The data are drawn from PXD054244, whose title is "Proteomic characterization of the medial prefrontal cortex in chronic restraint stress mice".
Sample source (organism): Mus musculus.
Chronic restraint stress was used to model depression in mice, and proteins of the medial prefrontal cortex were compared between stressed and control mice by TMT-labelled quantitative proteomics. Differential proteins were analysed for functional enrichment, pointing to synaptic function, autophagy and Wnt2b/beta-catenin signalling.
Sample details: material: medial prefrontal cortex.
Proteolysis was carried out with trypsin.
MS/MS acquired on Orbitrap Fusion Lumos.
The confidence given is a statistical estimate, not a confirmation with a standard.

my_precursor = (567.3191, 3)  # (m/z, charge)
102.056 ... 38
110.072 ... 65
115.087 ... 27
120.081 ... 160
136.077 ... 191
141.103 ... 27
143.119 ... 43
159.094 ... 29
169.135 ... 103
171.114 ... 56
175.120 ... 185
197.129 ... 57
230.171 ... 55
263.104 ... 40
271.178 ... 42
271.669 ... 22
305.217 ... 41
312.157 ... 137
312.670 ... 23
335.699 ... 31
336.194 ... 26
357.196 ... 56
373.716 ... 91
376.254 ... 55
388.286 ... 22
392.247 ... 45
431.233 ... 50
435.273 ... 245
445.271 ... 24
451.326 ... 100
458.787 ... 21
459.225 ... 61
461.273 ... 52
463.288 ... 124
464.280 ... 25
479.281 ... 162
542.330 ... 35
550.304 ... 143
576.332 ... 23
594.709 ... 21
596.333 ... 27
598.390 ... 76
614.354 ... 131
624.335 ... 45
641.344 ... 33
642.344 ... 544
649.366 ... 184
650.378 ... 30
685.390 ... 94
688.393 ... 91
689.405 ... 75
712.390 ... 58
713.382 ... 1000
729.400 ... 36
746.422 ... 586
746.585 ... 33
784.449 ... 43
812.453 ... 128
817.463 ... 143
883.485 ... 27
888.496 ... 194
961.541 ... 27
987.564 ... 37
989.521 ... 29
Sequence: (tmtpro)-SSYAVAAPVDFLR, 0.99
PTMs: a TMTpro tag on the N-terminus; Elemental formula: C72[13C]7H123N17[15N]2O22; Precursor error: +5.2 ppm; Cleavages seen: 11 of 12; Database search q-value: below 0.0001; Protein match: Membrane-associated phosphatidylinositol transfer protein 1 (Pitpnm1, O35954); Organism: Mus musculus; Precursor neutral mass: 1698.935 Da; Stretches of unproven order: F11-L12
Peak annotations: {"immonium F": 120.08, "immonium Y": 136.08, "int. AV-CO": 143.12, "int. PV-CO": 169.14, "int. AV": 171.11, "y1": 175.12, "int. PV": 197.13, "int. DF": 263.10, "y2-NH3": 271.18, "intact tag": 305.22, "int. PVD": 312.16, "y6²⁺": 373.72, "b1": 392.25, "y3": 435.27, "int. PVDF": 459.23, "b2-H2O": 461.27, "b2": 479.28, "y4": 550.30, "a3": 614.35, "b3-H2O": 624.34, "b3": 642.34, "y5": 649.37, "a4": 685.39, "b4": 713.38, "y6-NH3": 729.40, "y6": 746.42, "b5": 812.45, "y7": 817.46, "b6": 883.49, "y8": 888.50, "y9": 987.56}